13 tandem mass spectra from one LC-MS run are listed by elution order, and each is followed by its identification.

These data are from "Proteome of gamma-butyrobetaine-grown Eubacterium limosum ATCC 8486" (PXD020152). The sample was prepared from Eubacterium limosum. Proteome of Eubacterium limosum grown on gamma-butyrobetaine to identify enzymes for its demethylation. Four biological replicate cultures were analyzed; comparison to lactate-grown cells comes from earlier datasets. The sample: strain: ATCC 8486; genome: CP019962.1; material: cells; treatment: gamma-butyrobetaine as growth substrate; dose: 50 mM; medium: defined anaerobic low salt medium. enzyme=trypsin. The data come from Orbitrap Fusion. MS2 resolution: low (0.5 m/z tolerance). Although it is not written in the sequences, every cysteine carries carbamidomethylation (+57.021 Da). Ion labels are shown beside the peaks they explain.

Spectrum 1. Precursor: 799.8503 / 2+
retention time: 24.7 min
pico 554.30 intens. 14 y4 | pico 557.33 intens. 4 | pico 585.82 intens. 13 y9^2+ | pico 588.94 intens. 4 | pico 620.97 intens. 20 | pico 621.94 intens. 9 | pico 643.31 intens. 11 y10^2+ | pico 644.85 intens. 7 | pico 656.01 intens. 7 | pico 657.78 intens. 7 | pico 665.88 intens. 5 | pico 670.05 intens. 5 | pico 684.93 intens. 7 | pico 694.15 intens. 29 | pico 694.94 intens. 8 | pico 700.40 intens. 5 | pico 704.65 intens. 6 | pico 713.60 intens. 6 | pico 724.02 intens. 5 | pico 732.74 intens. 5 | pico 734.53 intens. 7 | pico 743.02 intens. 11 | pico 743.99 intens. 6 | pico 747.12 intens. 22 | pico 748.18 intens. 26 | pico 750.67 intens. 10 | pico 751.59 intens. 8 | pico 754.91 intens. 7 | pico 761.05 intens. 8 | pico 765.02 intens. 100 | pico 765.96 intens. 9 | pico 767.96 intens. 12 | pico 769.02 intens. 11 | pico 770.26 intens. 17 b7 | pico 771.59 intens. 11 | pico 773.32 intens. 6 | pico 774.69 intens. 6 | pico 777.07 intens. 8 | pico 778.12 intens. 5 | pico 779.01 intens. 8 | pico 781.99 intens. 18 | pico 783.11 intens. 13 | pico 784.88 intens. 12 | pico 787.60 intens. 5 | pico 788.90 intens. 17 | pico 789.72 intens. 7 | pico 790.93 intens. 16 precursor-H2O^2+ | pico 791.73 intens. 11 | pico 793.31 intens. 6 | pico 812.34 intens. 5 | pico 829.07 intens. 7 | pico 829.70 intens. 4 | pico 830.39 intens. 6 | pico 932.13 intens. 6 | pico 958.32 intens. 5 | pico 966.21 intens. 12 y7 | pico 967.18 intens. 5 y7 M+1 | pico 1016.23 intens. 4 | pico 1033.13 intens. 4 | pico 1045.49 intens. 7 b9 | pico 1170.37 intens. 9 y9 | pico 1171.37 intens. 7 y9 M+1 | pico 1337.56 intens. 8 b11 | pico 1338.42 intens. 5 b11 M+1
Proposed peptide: IVTDGFHCDYESR
Probability correct: 0.99
Mods: only the fixed ones | Molecular formula: C68H99N19O24S | From protein: Methyltransferase domain-containing protein (B2M23_06905, A0AAC9QTH9)

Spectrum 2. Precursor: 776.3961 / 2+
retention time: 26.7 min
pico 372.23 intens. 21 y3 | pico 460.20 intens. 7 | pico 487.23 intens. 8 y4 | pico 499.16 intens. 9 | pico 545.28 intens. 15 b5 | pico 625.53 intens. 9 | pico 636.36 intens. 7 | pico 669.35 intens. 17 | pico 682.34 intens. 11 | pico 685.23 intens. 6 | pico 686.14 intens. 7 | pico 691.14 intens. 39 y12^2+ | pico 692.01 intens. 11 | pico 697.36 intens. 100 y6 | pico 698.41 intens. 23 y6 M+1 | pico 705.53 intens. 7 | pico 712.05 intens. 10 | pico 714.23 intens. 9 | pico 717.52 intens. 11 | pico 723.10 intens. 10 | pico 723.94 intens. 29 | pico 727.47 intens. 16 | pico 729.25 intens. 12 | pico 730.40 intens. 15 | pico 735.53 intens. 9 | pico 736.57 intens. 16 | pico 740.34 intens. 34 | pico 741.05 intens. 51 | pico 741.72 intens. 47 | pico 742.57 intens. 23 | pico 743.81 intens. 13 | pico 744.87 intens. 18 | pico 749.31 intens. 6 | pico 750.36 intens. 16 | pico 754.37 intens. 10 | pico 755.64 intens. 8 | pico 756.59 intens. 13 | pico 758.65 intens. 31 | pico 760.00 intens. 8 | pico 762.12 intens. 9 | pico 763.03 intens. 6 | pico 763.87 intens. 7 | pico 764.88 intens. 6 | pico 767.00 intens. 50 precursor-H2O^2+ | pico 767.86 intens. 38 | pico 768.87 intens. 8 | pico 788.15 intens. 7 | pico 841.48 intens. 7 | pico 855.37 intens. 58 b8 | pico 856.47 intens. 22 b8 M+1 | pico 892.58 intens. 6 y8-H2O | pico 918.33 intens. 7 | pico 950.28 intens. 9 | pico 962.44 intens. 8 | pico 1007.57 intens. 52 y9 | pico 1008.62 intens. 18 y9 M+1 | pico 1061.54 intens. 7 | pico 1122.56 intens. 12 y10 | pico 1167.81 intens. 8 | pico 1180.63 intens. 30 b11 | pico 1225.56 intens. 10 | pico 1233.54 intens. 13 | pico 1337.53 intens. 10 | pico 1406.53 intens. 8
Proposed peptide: VAMQDPNVPIDPQK
Probability correct: 0.99
Mods: none | Molecular formula: C67H110N18O22S | From protein: ABC transporter substrate-binding protein (B2M23_13675, A0AAC9QVZ9)

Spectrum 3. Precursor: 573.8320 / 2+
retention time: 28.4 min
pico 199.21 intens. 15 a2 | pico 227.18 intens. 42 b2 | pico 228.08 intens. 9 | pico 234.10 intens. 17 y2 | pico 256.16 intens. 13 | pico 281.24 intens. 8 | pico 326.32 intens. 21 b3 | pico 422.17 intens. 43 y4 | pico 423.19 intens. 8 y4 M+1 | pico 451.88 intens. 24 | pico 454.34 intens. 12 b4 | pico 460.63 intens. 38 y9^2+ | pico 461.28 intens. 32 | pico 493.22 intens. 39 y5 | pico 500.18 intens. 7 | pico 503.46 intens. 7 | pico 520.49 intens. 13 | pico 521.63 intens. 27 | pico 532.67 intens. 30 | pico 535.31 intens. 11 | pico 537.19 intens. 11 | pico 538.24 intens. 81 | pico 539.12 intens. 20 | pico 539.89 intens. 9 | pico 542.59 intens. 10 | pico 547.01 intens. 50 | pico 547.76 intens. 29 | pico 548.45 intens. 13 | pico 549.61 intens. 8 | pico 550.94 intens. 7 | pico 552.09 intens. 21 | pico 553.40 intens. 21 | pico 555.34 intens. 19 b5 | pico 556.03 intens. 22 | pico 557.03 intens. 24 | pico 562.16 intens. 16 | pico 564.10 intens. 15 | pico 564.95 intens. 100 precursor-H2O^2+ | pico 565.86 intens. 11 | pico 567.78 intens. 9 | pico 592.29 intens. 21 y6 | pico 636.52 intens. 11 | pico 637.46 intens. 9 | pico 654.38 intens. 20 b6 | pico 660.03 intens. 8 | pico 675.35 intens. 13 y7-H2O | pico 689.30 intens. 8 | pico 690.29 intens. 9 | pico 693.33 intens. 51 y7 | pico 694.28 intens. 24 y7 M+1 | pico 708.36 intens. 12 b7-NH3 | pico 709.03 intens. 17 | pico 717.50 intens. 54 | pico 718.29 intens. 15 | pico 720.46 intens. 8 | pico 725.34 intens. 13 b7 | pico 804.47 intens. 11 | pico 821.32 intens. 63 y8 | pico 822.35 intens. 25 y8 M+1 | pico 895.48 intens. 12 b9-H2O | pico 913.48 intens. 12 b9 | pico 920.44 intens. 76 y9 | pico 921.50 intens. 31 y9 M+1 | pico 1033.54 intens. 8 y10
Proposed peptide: LLVQTVAGMSK
Probability correct: 0.99
Mods: none | Molecular formula: C50H91N13O15S

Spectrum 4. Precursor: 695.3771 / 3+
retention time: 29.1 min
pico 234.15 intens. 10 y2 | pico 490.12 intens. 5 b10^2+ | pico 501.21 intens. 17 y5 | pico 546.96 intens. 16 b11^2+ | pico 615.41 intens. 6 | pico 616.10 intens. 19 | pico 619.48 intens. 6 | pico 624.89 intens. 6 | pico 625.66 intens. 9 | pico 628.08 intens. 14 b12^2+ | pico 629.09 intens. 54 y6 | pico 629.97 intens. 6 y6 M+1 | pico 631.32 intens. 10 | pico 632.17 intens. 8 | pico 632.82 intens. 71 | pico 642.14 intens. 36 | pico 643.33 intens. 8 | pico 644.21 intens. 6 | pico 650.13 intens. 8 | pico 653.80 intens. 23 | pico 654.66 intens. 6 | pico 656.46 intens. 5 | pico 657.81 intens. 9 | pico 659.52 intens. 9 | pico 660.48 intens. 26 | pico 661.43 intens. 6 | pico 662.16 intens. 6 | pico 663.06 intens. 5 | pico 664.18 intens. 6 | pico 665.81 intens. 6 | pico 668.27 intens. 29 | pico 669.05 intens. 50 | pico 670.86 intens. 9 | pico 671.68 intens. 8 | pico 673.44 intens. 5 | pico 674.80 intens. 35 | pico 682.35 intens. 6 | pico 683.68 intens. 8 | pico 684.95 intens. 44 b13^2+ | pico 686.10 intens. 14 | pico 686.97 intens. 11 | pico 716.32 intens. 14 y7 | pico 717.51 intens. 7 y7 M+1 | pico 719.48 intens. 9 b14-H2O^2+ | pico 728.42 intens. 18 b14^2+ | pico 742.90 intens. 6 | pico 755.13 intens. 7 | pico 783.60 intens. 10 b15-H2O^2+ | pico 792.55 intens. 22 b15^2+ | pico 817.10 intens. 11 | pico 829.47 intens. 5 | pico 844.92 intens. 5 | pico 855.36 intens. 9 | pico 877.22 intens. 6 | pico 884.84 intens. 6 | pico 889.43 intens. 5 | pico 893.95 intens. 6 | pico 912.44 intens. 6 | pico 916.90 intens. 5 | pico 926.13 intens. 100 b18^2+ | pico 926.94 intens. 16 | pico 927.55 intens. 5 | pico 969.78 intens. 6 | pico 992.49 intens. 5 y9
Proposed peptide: HGTITQAAQALYISQPAVSK
Probability correct: 0.90
Mods: none | Molecular formula: C92H150N26O29

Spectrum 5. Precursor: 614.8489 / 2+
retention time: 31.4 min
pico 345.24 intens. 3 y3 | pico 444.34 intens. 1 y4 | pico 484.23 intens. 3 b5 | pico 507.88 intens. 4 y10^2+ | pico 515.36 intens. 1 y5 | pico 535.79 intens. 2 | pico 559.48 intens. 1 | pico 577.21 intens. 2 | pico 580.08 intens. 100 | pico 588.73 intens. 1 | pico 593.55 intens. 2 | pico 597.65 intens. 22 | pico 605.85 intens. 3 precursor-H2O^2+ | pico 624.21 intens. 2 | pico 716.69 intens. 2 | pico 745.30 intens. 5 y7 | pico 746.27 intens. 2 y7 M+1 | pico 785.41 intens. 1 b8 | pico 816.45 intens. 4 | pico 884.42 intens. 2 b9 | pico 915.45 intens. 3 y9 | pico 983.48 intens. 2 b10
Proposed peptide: DVVGITEAVVAR
Probability correct: 0.90
Mods: none | Molecular formula: C53H93N15O18

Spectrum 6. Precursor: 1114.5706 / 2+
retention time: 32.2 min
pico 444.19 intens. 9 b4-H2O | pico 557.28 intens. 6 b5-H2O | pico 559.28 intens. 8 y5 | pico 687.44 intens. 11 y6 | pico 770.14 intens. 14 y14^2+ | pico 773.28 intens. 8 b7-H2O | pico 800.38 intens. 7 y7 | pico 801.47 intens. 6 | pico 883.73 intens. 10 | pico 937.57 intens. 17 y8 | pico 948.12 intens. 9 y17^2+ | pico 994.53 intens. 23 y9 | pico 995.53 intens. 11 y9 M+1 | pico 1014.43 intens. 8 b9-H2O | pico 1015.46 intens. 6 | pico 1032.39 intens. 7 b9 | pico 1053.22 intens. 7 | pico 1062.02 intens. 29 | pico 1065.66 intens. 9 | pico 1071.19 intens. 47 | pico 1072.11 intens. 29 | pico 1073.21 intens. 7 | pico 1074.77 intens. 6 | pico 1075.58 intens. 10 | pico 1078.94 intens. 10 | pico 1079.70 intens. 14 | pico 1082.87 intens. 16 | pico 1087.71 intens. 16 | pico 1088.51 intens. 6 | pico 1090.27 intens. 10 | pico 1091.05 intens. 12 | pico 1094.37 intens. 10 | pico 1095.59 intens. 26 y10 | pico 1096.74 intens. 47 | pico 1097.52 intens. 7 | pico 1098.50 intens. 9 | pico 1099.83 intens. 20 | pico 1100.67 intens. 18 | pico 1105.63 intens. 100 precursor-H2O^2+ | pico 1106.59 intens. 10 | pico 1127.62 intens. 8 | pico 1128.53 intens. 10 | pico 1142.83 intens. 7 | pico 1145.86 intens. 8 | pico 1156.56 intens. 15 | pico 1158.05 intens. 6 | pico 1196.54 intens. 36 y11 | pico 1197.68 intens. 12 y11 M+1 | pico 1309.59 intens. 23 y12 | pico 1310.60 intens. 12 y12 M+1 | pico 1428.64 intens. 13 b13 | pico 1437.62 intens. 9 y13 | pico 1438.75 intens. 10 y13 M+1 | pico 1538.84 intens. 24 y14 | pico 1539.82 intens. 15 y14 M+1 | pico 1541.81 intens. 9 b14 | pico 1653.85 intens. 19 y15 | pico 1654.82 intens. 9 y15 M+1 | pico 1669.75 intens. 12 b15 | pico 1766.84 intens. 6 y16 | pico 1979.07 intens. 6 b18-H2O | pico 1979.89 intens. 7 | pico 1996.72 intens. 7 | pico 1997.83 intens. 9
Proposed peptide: EGFQIDTQLTTGHLQEVVGR
Probability correct: 0.99
Mods: none | Molecular formula: C96H154N28O33

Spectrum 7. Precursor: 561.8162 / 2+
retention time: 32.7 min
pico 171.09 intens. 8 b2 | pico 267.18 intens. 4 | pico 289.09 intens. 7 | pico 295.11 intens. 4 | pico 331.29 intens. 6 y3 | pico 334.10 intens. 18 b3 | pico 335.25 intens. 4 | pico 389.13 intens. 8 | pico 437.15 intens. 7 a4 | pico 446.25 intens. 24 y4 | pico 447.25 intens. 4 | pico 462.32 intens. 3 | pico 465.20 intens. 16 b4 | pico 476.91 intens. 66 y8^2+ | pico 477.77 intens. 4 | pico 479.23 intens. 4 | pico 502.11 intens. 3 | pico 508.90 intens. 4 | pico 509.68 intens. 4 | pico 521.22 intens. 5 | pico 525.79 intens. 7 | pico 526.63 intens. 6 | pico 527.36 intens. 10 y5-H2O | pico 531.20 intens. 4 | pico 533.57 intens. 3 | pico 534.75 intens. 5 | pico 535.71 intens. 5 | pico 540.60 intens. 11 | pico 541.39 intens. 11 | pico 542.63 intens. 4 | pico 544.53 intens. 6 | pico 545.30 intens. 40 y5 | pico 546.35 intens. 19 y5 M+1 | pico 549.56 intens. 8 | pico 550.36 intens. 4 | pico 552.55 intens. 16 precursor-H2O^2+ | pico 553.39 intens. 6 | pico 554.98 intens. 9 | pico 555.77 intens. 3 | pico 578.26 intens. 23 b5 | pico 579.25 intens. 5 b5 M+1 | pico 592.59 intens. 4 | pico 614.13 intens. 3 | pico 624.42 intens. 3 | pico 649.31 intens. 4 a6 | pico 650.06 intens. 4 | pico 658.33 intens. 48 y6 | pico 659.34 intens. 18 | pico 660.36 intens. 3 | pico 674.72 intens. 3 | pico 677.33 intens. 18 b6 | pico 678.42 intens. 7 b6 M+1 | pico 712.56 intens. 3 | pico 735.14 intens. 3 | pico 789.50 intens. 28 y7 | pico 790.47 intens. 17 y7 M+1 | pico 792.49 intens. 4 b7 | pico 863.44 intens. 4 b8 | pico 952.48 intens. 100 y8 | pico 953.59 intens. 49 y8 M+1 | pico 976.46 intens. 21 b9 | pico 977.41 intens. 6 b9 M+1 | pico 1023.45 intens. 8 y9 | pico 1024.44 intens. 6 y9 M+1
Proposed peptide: VAYMLVDALK
Probability correct: 0.99
Mods: none | Molecular formula: C52H87N11O14S | From protein: UDP-N-acetylmuramate--L-alanine ligase (murC, A0ABT5UVH3)

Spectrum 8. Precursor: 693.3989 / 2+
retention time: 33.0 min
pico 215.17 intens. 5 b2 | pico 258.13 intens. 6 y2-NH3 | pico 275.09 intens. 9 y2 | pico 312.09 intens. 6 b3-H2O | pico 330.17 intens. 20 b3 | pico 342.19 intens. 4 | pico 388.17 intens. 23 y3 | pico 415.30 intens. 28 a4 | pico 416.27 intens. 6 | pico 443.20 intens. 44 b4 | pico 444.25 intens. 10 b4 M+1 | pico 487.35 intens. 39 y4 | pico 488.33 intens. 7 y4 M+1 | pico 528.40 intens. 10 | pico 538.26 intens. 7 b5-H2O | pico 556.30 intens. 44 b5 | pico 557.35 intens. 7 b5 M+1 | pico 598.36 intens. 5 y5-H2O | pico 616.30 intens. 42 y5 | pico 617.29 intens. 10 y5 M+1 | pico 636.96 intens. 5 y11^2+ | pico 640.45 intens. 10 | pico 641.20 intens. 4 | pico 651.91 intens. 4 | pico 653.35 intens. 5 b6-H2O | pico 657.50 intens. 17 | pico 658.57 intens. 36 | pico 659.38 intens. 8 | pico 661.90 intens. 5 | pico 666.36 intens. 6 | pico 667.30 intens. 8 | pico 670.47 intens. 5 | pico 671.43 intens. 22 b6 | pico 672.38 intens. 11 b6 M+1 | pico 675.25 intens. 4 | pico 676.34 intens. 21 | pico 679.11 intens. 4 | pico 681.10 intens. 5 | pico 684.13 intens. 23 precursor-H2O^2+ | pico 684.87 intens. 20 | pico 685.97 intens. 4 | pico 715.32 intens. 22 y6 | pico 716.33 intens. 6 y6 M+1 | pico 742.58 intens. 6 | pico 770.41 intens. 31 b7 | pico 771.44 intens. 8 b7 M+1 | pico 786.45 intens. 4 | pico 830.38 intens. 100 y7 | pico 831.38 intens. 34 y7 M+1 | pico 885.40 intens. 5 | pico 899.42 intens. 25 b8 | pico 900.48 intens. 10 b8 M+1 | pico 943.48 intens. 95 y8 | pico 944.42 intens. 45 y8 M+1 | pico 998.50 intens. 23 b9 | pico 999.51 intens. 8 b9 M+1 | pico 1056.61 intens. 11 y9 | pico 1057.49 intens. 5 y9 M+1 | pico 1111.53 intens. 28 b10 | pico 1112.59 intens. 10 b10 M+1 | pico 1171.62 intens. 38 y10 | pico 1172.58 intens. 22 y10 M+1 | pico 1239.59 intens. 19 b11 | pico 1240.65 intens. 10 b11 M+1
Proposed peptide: ITDIIDVEVLQK
Probability correct: 0.99
Mods: none | Molecular formula: C62H108N14O21

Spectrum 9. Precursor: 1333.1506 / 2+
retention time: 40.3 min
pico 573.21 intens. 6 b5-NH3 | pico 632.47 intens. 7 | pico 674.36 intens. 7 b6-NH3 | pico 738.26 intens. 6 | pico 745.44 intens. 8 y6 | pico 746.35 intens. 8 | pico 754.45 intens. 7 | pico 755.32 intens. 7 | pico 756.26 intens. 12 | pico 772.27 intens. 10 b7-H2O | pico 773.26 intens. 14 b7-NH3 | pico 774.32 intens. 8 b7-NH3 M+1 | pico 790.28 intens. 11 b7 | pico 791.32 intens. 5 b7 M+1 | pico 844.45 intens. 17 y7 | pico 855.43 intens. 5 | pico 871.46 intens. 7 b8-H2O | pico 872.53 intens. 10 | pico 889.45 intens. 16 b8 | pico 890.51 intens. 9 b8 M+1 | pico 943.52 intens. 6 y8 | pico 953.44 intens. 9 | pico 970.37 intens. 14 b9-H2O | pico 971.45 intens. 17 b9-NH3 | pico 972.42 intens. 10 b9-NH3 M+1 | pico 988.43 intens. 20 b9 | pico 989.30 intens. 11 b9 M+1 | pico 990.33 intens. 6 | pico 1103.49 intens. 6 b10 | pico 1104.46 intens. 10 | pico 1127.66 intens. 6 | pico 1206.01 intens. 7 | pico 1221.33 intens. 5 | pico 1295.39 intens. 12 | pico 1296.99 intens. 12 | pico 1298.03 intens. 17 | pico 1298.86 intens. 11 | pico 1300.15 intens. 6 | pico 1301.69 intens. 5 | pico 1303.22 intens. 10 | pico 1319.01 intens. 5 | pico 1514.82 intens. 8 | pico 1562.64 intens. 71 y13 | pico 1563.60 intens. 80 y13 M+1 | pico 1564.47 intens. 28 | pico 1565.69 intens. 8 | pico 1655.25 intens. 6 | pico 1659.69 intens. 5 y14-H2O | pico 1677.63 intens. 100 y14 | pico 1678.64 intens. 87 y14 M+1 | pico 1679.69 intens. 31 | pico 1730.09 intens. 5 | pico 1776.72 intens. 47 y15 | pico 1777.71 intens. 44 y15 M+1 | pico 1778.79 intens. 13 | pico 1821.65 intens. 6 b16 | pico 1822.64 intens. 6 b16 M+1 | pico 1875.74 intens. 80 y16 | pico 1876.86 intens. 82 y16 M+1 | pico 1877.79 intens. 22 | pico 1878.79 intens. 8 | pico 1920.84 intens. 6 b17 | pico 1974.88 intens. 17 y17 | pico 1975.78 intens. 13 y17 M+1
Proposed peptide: NFNDVTVVVDPEDYDVVLNELEK
Probability correct: 0.90
Mods: none | Molecular formula: C118H181N27O43 | From protein: Bifunctional purine biosynthesis protein PurH (purH, A0AAC9W3A8)

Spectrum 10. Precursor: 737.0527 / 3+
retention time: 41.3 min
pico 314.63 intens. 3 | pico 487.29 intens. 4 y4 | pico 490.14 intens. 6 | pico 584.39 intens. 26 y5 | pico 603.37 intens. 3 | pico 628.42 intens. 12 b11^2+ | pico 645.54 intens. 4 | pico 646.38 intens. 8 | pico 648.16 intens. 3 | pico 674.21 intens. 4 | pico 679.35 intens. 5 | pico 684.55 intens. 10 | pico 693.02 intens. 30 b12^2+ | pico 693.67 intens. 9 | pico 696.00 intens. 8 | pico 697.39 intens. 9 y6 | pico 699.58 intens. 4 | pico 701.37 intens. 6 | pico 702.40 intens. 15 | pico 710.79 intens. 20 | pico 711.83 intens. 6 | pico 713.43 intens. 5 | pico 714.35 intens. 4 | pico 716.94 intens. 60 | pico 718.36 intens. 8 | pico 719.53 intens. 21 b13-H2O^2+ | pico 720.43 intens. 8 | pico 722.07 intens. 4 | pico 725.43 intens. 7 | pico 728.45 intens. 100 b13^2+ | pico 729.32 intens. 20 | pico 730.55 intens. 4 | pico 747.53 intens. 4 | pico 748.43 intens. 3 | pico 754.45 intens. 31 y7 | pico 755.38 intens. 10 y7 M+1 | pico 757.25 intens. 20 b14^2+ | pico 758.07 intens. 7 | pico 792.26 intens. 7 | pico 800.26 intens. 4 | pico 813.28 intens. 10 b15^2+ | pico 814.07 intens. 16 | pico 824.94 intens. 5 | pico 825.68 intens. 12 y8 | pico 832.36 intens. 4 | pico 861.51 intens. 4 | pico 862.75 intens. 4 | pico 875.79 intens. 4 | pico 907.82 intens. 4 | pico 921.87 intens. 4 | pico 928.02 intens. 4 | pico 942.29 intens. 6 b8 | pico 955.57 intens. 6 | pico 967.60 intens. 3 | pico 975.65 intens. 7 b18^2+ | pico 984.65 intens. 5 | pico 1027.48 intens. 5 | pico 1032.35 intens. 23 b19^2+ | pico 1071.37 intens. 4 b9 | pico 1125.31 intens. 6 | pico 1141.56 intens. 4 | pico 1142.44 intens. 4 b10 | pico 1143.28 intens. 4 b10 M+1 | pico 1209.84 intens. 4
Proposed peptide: DELNNENLEALEAGLPNLLK
Probability correct: 0.90
Mods: none | Molecular formula: C95H157N25O35

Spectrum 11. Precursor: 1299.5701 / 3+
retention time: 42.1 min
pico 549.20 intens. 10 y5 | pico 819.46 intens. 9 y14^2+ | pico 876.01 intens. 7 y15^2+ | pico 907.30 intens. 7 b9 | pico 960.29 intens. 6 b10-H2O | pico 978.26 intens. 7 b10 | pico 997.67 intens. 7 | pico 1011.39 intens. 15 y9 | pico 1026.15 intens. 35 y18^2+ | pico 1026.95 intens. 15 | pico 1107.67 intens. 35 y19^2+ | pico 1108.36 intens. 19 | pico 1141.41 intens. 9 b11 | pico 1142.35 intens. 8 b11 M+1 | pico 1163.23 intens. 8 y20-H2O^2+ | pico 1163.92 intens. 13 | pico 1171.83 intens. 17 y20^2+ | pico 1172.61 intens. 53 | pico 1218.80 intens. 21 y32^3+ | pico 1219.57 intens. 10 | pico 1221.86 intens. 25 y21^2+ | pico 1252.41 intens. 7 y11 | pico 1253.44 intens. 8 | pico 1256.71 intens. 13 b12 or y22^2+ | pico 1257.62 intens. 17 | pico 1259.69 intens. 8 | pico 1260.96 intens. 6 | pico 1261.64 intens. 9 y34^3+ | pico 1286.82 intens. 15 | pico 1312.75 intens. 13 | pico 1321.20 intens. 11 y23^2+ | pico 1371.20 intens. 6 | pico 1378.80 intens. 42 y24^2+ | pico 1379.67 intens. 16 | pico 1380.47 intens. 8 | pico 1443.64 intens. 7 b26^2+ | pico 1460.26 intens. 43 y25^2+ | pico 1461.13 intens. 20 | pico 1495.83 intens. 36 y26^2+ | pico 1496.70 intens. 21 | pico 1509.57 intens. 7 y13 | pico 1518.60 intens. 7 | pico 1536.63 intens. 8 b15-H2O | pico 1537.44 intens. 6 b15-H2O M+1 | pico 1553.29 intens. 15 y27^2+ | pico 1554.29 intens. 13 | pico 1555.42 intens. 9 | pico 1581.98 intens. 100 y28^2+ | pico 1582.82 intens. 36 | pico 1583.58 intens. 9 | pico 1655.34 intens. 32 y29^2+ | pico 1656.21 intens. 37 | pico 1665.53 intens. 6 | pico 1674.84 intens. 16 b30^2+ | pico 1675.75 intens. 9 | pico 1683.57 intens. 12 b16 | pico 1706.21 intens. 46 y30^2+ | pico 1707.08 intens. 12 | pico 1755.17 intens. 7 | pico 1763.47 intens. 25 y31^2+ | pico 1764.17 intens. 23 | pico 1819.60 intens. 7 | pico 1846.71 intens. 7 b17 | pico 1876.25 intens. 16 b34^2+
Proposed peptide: DGAQDTFGDAYDQAVEYGENLKEQLQDMTDSVTDK
Probability correct: 0.99
Mods: none | Molecular formula: C163H246N42O67S

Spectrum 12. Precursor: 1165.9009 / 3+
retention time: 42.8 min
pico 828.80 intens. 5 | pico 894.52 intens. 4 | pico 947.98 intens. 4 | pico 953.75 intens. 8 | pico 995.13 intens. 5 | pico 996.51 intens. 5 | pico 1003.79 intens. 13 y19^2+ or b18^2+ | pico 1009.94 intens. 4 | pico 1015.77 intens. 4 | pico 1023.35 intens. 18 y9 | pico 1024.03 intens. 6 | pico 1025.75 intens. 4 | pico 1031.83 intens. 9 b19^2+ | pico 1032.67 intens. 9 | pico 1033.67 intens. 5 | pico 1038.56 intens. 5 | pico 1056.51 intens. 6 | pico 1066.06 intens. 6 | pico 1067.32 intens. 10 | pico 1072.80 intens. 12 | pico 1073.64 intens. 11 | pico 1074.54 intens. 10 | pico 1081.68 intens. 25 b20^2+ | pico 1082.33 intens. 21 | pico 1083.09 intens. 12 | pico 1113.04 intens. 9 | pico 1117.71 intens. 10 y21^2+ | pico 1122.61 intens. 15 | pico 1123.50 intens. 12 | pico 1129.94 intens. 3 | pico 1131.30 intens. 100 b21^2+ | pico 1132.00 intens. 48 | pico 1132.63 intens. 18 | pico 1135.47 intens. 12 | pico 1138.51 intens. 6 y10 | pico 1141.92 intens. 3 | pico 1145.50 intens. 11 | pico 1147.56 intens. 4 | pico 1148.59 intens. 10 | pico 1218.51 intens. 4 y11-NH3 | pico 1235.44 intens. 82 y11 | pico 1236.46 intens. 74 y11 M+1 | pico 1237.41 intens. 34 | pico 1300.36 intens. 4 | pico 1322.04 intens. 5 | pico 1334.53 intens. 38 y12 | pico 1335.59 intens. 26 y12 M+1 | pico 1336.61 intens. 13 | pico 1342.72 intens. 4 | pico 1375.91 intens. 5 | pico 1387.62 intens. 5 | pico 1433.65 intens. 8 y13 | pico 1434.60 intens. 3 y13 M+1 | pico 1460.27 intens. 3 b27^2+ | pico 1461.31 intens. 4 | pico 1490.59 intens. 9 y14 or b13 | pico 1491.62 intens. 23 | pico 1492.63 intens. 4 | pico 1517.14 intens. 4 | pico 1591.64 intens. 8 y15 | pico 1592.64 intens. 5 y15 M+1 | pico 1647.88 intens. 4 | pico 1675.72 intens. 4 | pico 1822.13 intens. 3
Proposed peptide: TRYEEGAVENLLDALMVTGVVPDEGLFEEDGK
Probability correct: 0.90
Mods: none | Molecular formula: C152H239N37O55S | From protein: Glutamate--tRNA ligase (gltX, A0ABT5UKU7)

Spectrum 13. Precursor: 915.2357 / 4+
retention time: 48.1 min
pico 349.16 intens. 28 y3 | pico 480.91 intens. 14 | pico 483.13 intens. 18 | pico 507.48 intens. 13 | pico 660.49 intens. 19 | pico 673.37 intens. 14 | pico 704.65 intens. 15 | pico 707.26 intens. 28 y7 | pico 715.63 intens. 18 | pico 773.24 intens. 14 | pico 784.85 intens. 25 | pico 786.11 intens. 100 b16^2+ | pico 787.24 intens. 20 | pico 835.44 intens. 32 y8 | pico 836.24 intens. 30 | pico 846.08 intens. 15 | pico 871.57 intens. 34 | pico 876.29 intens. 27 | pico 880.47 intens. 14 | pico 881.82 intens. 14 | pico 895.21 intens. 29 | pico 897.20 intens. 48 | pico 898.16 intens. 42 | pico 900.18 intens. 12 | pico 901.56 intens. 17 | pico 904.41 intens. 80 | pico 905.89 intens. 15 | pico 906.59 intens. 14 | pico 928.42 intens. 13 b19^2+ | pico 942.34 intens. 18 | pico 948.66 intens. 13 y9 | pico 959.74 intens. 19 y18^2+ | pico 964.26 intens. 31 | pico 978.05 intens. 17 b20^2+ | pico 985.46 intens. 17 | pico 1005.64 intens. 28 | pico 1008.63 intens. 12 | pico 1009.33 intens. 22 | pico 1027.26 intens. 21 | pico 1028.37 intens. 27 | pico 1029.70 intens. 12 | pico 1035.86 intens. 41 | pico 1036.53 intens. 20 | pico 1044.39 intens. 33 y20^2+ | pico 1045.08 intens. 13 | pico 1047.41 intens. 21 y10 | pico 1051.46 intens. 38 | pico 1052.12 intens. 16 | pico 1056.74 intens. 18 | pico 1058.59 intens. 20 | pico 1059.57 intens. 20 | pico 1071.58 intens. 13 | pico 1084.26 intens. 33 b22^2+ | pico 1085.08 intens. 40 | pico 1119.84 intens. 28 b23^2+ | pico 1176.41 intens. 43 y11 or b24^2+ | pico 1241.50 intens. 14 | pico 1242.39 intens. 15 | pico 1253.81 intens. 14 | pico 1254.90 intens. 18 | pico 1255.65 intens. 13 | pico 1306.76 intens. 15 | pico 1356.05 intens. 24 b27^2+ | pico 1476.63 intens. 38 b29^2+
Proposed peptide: LGANHPMGPLALGDLIGLDVVLAIMEVLQAETGSDK
Probability correct: 0.90
Mods: none | Molecular formula: C161H269N41O51S2 | From protein: 3-hydroxybutyryl-CoA dehydrogenase (B2M23_01185, A0AAC9QR95)